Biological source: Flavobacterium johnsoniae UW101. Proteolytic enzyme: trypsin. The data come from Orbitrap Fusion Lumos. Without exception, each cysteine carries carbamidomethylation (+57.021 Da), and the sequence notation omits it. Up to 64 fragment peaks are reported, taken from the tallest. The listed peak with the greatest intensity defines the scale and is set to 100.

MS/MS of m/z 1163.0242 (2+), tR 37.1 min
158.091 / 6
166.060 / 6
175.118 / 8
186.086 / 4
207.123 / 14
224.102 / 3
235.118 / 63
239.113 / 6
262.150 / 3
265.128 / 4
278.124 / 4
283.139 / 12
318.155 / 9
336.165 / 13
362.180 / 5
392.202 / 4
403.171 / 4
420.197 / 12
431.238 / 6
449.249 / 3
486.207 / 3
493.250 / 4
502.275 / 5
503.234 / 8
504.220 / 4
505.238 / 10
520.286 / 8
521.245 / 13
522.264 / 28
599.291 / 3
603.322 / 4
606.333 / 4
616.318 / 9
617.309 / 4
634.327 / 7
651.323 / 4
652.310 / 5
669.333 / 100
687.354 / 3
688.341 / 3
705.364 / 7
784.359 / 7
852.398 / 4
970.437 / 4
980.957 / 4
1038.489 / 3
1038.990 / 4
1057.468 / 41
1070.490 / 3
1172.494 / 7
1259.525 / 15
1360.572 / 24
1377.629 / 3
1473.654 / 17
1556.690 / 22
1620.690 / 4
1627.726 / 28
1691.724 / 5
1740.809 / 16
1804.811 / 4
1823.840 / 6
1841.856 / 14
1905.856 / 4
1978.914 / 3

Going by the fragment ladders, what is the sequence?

Converting the precursor at m/z 1163.0242 (2+) to neutral mass gives 2324.034 Da.

From the C-terminus, the y series, with water plus one proton (19.018) as its origin:
y1 175.118: +156.100 = R
y2 262.150: +87.032 = S
y4 522.264: +260.114 = a gap, perhaps L/I + M(+15.99), or P + Y
y5 669.333: +147.069 = F
y6 784.359: +115.026 = D
y7 970.437: +186.078 = W
y8 1057.468: +87.031 = S
y9 1172.494: +115.026 = D
y10 1259.525: +87.031 = S
y11 1360.572: +101.047 = T
y12 1473.654: +113.082 = L/I
y13 1620.690: +147.036 = M(+15.99)
y14 1691.724: +71.034 = A
y15 1804.811: +113.087 = L/I
y16 1905.856: +101.045 = T
Spacing between the final y ion and MH+: 419.19 = residues not identified by this step

b series read N-terminus first; origin at a proton (1.007):
b2 186.086: +185.079 = a gap, perhaps A + N, or G + Q
b3 283.139: +97.053 = P
b4 420.197: +137.058 = H
b5 521.245: +101.048 = T
b6 634.327: +113.082 = L/I
b7 705.364: +71.037 = A
b8 852.398: +147.034 = M(+15.99)

Result: {185.079}PHTLAM[Oxidation]LTSDSWDF{260.114}SR, incomplete where a mass is shown. Leu and Ile weigh the same, so both are written L.

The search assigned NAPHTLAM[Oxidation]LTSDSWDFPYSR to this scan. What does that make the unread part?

NA weighs 185.080, for the gap of 185.079.
PY weighs 260.116, for the gap of 260.114.
Its calculated mass is 2324.053 Da, and the precursor gives 2324.034.

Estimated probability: 99%
Peak assignments: 158.09 is a2 | 175.12 is y1 | 186.09 is b2 | 207.12 is PH-CO internal | 235.12 is PH internal | 239.11 is HT internal | 262.15 is y2 | 265.13 is b3-H2O | 283.14 is b3 | 318.16 is PHT-H2O internal | 336.17 is PHT internal | 392.20 is a4 | 403.17 is b4-NH3 | 420.20 is b4 | 449.25 is PHTL internal | 493.25 is a5 | 503.23 is b5-H2O | 504.22 is b5-NH3 | 505.24 is y4-NH3 | 520.29 is PHTLA internal | 521.25 is b5 | 522.26 is y4 | 606.33 is a6 | 616.32 is b6-H2O | 634.33 is b6 | 651.32 is y5-H2O | 652.31 is y5-NH3 | 669.33 is y5 | 687.35 is b7-H2O | 688.34 is b7-NH3 | 705.36 is b7 | 784.36 is y6 | 852.40 is b8 | 970.44 is y7 | 1038.49 is y18-CH4SO 2+ | 1038.99 is y18-CH4SO 2+ isotope | 1057.47 is y8 | 1070.49 is y18 2+ | 1172.49 is y9 | 1259.53 is y10 | 1360.57 is y11 | 1473.65 is y12 | 1556.69 is y13-CH4SO | 1620.69 is y13 | 1627.73 is y14-CH4SO | 1691.72 is y14 | 1740.81 is y15-CH4SO | 1804.81 is y15 | 1841.86 is y16-CH4SO | 1905.86 is y16 | 1978.91 is y17-CH4SO